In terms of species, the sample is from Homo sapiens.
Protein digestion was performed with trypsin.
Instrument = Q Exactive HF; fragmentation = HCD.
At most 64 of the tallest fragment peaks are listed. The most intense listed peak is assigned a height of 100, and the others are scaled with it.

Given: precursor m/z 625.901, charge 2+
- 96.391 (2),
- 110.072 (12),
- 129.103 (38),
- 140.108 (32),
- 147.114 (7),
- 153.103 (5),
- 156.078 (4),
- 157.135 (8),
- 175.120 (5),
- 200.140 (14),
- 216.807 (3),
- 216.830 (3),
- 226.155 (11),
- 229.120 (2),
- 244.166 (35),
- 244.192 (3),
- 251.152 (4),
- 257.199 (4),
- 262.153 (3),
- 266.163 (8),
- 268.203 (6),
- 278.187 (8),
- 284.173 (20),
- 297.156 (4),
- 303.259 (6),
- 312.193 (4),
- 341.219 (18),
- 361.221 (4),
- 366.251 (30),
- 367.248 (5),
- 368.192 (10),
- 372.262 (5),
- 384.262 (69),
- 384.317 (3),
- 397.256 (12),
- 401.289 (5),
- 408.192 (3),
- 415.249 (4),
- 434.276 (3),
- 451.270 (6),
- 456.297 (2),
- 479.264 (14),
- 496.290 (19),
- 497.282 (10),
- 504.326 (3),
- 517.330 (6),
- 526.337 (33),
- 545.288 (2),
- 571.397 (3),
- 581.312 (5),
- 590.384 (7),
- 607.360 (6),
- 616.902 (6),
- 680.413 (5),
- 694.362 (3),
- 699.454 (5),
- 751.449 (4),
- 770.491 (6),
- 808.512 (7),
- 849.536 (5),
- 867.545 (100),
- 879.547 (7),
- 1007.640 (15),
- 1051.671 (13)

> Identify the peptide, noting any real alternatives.
AKK[Propionyl]PAGAAKKPK
Est. probability: 90%

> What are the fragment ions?
  129.10 y1-H2O+
  147.11 y1+
  200.14 b2+
  226.16 y2-H2O+
  244.17 y2+
  257.20 int(KK)
  297.16 int(PAGA)
  366.25 b3-H2O+
  368.19 int(PAGAA)
  372.26 y3+
  384.26 b3+
  434.28 y9++
  496.29 int(PAGAAK)
  504.33 b10++
  526.34 y10++
  571.40 y5+
  590.38 y11++
  616.90 prec-H2O++
  680.41 b7+
  699.45 y7+
  751.45 b8+
  770.49 y8+
  867.55 y9+
  879.55 b9+
  1007.64 b10+
  1051.67 y10+

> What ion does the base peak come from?
The identity of the m/z 867.545 peak is y9+: the last 9 residues (PAGAAKKPK), charge 1+.

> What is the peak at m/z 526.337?
m/z 526.337 corresponds to y10++, i.e. the last 10 residues (KPAGAAKKPK), charge 2+.

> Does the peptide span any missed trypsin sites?
2, C-terminal to K2 and K9.